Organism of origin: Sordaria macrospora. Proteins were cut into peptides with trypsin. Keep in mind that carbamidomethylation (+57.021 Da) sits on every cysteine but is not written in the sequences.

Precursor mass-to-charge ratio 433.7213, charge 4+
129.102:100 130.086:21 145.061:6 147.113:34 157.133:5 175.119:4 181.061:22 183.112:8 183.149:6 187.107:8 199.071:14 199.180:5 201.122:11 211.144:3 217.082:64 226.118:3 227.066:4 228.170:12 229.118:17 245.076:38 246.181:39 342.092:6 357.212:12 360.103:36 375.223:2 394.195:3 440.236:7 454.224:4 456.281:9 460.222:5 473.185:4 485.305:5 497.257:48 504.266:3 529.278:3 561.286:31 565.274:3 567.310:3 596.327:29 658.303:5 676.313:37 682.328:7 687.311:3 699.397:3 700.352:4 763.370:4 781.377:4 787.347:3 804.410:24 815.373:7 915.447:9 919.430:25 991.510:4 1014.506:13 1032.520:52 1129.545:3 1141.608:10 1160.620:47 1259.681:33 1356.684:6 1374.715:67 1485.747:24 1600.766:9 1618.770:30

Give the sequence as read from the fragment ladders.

The precursor appears at m/z 433.7213 with charge 4+; its neutral mass is 1730.856 Da.

The y ladder begins at 19.018 (water plus a proton) and is read from the C-terminus:
y1 147.113: +128.095 = K
y2 246.181: +99.068 = V
y3 375.223: +129.042 = E
y4 504.266: +129.043 = E
y5 561.286: +57.020 = G
y6 676.313: +115.027 = D
y7 804.410: +128.097 = K
y8 919.430: +115.020 = D
y9 1032.520: +113.090 = L/I
y10 1160.620: +128.100 = K
y11 1259.681: +99.061 = V
y12 1374.715: +115.034 = D
y14 1618.770: +244.055 = a gap, perhaps D + E
Last y ion to whole peptide (MH+): 113.09 = L/I

Series: b; read from: N-terminus; start: a proton (1.007):
b2 229.118: +228.111 = a gap, perhaps D + L/I, or E + V, or M + P
b4 473.185: +244.067 = a gap, perhaps D + E
b6 700.352: +227.167 = a gap, perhaps K + V

The complement of y 1618.770 lies 115.02 from b 229.118: D
The complement of y 1374.715 lies 129.04 from b 229.118: E

For the matched peptide, IDEDVKLDKDGEEVK, the calculated mass is 1730.857 Da. Telling L from I takes more than these masses.

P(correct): 99%
Marked peaks: 129.10 -> y1-18 | 1374.72 -> y12 | 217.08 -> internal DE-28 | 1032.52 -> y9 | 1160.62 -> y10 | 246.18 -> y2 | 245.08 -> internal DE | 676.31 -> y6 | 360.10 -> internal DED | 147.11 -> y1 | 1259.68 -> y11 | 561.29 -> y5 | 1618.77 -> y14 | 919.43 -> y8 | 804.41 -> y7 | 1485.75 -> y13-18 | 130.09 -> y1-17 | 229.12 -> b2 | 1014.51 -> y9-18 | 228.17 -> y2-18 | 357.21 -> y3-18 | 201.12 -> a2 | 1600.77 -> y14-18 | 456.28 -> internal DVKL | 342.09 -> internal DED-18 | 460.22 -> y8(2+) | 485.31 -> internal KLDK | 658.30 -> y6-18 | 227.07 -> internal DE-18 | 473.19 -> b4 | 700.35 -> b6 | 394.20 -> y7-17(2+) | 504.27 -> y4 | 375.22 -> y3